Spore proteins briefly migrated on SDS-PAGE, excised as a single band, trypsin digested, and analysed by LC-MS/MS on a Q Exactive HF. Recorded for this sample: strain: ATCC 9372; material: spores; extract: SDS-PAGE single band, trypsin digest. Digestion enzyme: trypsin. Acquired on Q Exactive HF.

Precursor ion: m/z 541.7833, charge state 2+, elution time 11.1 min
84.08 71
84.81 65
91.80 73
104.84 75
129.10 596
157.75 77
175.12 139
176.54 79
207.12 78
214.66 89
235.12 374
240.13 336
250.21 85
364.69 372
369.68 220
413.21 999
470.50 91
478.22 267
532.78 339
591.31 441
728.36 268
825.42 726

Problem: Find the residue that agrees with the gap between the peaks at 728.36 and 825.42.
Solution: The peaks are 97.06 apart, matching proline (P) with residue mass 97.05.

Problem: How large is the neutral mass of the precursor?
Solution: The expression (m/z − 1.00728) × 2 evaluates to 1081.552 Da.

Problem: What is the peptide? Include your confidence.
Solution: EKPHLSSER
How sure: almost certain

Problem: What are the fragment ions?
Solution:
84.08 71 imm(K-NH3)
84.81 65 unknown
91.80 73 unknown
104.84 75 unknown
129.10 596 unknown
157.75 77 unknown
175.12 139 y1
176.54 79 unknown
207.12 78 int(PH-CO)
214.66 89 unknown
235.12 374 int(PH)
240.13 336 b2-H2O
250.21 85 unknown
364.69 372 y6^2
369.68 220 unknown
413.21 999 y7^2
470.50 91 unknown
478.22 267 y4
532.78 339 precursor-H2O^2
591.31 441 y5
728.36 268 y6
825.42 726 y7

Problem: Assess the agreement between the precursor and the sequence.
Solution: Using the theoretical m/z of 541.7831, one obtains an error of +0.4 ppm.

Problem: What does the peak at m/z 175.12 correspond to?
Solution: The peak at m/z 175.12 comes from y1, that is, the last residue (R), charge 1+.

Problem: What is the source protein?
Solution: Efflux transporter (BATR1942_03125, A0ABM5LUR3), residues 403 to 411.

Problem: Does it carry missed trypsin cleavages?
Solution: No.